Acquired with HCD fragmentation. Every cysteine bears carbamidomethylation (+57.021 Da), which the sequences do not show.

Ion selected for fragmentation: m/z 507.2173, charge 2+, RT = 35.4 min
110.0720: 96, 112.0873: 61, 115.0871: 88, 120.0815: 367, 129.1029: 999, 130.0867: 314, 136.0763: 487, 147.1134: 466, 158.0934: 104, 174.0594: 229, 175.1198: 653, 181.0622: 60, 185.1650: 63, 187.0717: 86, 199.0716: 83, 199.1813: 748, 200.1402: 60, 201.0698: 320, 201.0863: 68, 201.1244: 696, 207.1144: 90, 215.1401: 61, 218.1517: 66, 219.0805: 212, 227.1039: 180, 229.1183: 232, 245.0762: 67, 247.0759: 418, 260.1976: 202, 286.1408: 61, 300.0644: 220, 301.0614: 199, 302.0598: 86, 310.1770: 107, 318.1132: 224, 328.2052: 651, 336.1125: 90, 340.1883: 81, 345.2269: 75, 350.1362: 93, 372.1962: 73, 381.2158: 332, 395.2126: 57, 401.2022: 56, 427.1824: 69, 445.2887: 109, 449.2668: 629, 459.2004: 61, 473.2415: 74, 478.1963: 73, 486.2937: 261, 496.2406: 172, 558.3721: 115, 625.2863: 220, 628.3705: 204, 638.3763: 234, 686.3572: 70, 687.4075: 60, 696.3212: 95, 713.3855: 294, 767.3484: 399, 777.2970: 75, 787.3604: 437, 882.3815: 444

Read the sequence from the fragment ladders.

The 2+ precursor ion, m/z 507.2173, has neutral mass 1012.420 Da.

With water plus a proton (19.018) as the starting point, the y ladder from the C-terminus reads:
y1 147.1134: +128.0956 = K
y2 218.1517: +71.0383 = A
y3 381.2158: +163.0641 = Y
y4 496.2406: +115.0248 = D
y5 625.2863: +129.0457 = E
y6 696.3212: +71.0349 = A
y7 767.3484: +71.0272 = A
y8 882.3815: +115.0331 = D
Intact peptide (MH+) less the final y ion: 131.05 = M

Stepping through the b ions from the N-terminus, beginning from a proton (1.007):
b2 247.0759: +246.0686 = perhaps D + M (order unknown)
b3 318.1132: +71.0373 = A

So the match is MDAAEDYAK, and its mass works out to 1012.417 Da.

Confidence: 0.99
Identified fragments:
129.1029 → y1-H2O
130.0867 → y1-NH3
136.0763 → Y immonium
147.1134 → y1
200.1402 → y2-H2O
201.1244 → y2-NH3
218.1517 → y2
219.0805 → a2
247.0759 → b2
318.1132 → b3
350.1362 → internal-DYA
381.2158 → y3
496.2406 → y4
625.2863 → y5
696.3212 → y6
767.3484 → y7
882.3815 → y8